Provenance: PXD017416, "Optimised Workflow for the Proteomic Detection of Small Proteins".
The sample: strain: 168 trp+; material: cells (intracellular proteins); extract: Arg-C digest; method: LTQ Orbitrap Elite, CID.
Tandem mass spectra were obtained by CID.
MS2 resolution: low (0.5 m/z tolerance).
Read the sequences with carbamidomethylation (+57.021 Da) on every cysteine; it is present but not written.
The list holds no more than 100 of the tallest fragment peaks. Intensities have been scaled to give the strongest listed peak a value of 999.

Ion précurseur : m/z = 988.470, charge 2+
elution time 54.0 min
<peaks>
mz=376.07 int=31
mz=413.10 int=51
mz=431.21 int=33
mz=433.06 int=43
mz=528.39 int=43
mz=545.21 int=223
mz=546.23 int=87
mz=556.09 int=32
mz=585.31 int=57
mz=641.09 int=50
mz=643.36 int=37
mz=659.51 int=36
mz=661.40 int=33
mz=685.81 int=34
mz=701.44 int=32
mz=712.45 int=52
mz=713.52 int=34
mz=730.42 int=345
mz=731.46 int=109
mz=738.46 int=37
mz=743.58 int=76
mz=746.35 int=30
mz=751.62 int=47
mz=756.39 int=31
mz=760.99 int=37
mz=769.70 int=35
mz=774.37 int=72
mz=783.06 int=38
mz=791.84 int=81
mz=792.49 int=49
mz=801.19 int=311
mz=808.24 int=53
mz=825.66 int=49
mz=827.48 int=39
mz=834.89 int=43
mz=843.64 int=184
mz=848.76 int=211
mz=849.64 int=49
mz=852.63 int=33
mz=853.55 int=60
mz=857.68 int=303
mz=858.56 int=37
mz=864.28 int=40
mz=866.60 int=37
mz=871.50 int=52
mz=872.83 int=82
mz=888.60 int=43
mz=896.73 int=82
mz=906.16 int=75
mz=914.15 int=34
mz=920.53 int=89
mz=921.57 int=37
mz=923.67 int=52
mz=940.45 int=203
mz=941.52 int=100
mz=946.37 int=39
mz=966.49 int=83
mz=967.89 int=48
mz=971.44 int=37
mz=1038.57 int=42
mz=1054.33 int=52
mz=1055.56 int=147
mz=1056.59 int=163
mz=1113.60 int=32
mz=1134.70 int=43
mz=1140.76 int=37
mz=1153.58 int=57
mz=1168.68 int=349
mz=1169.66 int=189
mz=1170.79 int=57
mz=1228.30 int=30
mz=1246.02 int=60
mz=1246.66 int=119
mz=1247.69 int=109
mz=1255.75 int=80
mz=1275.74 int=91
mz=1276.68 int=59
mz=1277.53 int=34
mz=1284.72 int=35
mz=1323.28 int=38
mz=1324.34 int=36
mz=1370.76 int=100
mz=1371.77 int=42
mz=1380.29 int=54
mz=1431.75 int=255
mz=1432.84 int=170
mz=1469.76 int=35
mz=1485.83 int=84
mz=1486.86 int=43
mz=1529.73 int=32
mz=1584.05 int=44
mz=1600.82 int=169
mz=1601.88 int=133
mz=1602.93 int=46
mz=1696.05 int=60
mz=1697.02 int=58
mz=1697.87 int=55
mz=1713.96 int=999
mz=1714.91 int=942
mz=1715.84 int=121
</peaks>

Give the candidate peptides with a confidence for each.
PFANDGKPIDISDDDLPF (prob. 99%)

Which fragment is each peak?
1246.66: y11; 1431.75: y13; 866.60: y16++; 545.21: b5; 730.42: b7; 827.48: b8; 940.45: b9; 1055.56: b10; 1168.68: b11; 1255.75: b12; 1370.76: b13; 1485.83: b14; 1600.82: b15; 801.19: b15++; 1713.96: b16; 1529.73: y14-NH3; 585.31: b6-NH3; 712.45: b7-H2O; 1038.57: b10-NH3; 857.68: b16++ or y16-H2O++; 546.23: b5 M+1; 731.46: b7 M+1; 941.52: b9 M+1; 1169.66: b11 M+1; 1247.69: y11 M+1; 1371.77: b13 M+1; 1432.84: y13 M+1; 1486.86: b14 M+1; 1601.88: b15 M+1; 1714.91: b16 M+1

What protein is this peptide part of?
Single-stranded DNA-binding protein A (ssbA, P37455), residues 155 to 172.